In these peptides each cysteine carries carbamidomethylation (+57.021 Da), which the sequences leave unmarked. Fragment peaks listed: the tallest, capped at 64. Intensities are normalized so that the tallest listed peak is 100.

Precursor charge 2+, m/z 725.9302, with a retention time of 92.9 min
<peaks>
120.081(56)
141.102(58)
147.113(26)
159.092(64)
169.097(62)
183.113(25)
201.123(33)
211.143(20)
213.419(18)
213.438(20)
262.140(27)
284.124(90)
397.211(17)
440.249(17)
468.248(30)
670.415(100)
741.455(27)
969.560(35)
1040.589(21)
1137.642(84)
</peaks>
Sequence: ISLPADLAPLVVDK [near certain, 99%]
Mass error: +1.1 ppm
Bonds covered: 8 of 13
Observed mass: 1449.846 Da
Explained peaks:
<peaks>
120.081(56) (none)
141.102(58) (internal PA-CO)
147.113(26) (y1)
159.092(64) (none)
169.097(62) (internal PA)
183.113(25) (b2-H2O)
201.123(33) (b2)
211.143(20) (internal LP)
213.419(18) (none)
213.438(20) (none)
262.140(27) (y2)
284.124(90) (internal PAD)
397.211(17) (internal LPAD)
440.249(17) (none)
468.248(30) (internal PADLA)
670.415(100) (y6)
741.455(27) (y7)
969.560(35) (y9)
1040.589(21) (y10)
1137.642(84) (y11)
</peaks>

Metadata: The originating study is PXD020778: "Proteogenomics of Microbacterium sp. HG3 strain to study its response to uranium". The analysed material came from Microbacterium sp. Recorded for this sample: strain: HG3. Proteolytic enzyme: trypsin. Spectra from Q Exactive HF.